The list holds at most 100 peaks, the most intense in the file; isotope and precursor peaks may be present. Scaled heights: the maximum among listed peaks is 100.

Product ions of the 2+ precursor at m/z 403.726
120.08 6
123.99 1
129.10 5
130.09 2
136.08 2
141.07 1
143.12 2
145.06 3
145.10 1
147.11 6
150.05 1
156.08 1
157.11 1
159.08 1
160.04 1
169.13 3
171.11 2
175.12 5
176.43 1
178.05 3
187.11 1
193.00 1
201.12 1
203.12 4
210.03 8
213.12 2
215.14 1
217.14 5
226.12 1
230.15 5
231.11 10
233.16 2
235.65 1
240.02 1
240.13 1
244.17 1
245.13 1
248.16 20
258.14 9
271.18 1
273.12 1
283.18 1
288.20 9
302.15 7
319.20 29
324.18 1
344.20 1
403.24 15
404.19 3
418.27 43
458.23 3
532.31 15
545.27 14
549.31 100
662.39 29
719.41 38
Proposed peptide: SGLMVATK
Confidence: firm, 99%
PTMs: none
Share of listed intensity explained: 76%
Cleavages seen: 7 of 7
Protein's organism: Homo sapiens
Termini: one end was not made by the enzyme
Order not shown by the fragments: none
Fragment annotation:
* 129.10 = y1-H2O+
* 130.09 = y1-NH3+
* 143.12 = int GL-CO
* 145.06 = b2+
* 147.11 = y1+
* 171.11 = int GL
* 201.12 = y4-NH3++
* 203.12 = int MV-CO
* 217.14 = int LM-CO
* 230.15 = a3+
* 231.11 = int MV
* 240.13 = b3-H2O+
* 245.13 = int LM
* 248.16 = y2+
* 258.14 = b3+
* 302.15 = int GLM
* 319.20 = y3+
* 344.20 = int LMV
* 418.27 = y4+
* 549.31 = y5+
* 662.39 = y6+
* 719.41 = y7+

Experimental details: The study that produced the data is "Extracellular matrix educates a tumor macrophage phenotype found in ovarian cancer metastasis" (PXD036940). Sampled organism(s): Homo sapiens. Recorded for this sample: clinical group: ovarian cancer metastasis; extract: ECM enrichment, urea solubilization, trypsin digest. Protein cleavage by trypsin. Spectra from Q Exactive.